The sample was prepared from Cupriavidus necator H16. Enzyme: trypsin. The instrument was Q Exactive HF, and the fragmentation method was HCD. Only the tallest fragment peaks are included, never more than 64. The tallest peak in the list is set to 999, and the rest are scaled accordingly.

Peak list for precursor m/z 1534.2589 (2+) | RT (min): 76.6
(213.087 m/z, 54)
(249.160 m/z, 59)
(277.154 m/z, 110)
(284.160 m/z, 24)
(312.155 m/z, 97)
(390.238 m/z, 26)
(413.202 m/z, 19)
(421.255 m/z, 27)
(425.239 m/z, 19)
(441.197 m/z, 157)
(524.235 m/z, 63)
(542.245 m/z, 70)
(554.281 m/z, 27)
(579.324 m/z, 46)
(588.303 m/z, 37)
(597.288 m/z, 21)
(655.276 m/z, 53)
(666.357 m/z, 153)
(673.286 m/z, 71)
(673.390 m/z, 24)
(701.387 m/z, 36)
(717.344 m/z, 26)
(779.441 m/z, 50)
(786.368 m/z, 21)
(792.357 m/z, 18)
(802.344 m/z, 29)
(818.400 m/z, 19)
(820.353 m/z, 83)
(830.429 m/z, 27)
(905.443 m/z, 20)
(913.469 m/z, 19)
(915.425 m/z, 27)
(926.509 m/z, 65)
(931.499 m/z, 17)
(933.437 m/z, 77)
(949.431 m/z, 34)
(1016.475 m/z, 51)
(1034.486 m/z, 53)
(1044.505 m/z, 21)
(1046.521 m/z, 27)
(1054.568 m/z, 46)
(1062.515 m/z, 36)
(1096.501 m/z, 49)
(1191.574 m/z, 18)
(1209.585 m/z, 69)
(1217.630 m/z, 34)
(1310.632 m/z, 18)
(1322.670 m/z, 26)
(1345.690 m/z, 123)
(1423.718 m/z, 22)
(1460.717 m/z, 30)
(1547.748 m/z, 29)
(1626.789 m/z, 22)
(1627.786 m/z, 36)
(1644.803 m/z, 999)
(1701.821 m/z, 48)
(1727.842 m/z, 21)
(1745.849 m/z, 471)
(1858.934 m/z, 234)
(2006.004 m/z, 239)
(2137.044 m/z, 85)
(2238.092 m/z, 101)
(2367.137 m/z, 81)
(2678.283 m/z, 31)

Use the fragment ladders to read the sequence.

The precursor ion at m/z 1534.2589 carries charge 2+, so its neutral mass is 3066.503 Da.

Series: y; read from: C-terminus; start: water plus a proton (19.018):
y(n) 421.255: +402.237 = a stretch of undetermined residues
y(n) 579.324: +158.069 = a gap (could be A + S, or G + T, in either order)
y(n) 666.357: +87.033 = S
y(n) 779.441: +113.084 = L/I
y(n) 926.509: +147.068 = F
y(n) 1054.568: +128.059 = Q
y(n) 1217.630: +163.062 = Y
y(n) 1345.690: +128.060 = Q
y(n) 1460.717: +115.027 = D
y(n) 1547.748: +87.031 = S
y(n) 1644.803: +97.055 = P
y(n) 1745.849: +101.046 = T
y(n) 1858.934: +113.085 = L/I
y(n) 2006.004: +147.070 = F
y(n) 2137.044: +131.040 = M
y(n) 2238.092: +101.048 = T
y(n) 2367.137: +129.045 = E
y(n) 2678.283: +311.146 = a stretch of undetermined residues
From the final y ion to the whole peptide (MH+): 389.23 = a stretch of undetermined residues

Series: b; read from: N-terminus; start: a proton (1.007):
b2 277.154: +276.147 = a gap (could be L/I + Y, in either order)
b3 390.238: +113.084 = L/I
b(n) 701.387: +311.149 = a stretch of undetermined residues
b(n) 830.429: +129.042 = E
b(n) 1062.515: +232.086 = a gap (could be M + T, in either order)
b(n) 1209.585: +147.070 = F
b(n) 1322.670: +113.085 = L/I
b(n) 1423.718: +101.048 = T

These steps get as far as <276.147>L<311.149>ETMFLTPSDQYQFLS<158.069><402.237>, leaving the gaps open. Any L could be I.

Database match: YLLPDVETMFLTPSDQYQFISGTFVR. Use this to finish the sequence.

276.147 Da is YL, whose residues add up to 276.147.
311.149 Da is PDV, whose residues add up to 311.148.
158.069 Da is GT, whose residues add up to 158.069.
402.237 Da is FVR, whose residues add up to 402.238.
Calculated mass 3066.505 Da; observed 3066.503 Da.

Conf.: 0.99
Peak identities:
mz,ion
213.087,int(PD)
249.160,a2
277.154,b2
312.155,int(PDV)
390.238,b3
421.255,y3
425.239,int(LPDV)
441.197,int(PDVE)
542.245,int(PDVET)
579.324,y5
666.357,y6
673.286,int(PDVETM)
673.390,a6
701.387,b6
779.441,y7
830.429,b7
913.469,b8-H2O
926.509,y8
1044.505,b9-H2O
1054.568,y9
1062.515,b9
1191.574,b10-H2O
1209.585,b10
1217.630,y10
1322.670,b11
1345.690,y11
1423.718,b12
1460.717,y12
1547.748,y13
1626.789,y14-H2O
1627.786,y14-NH3
1644.803,y14
1727.842,y15-H2O
1745.849,y15
1858.934,y16
2006.004,y17
2137.044,y18
2238.092,y19
2367.137,y20
2678.283,y23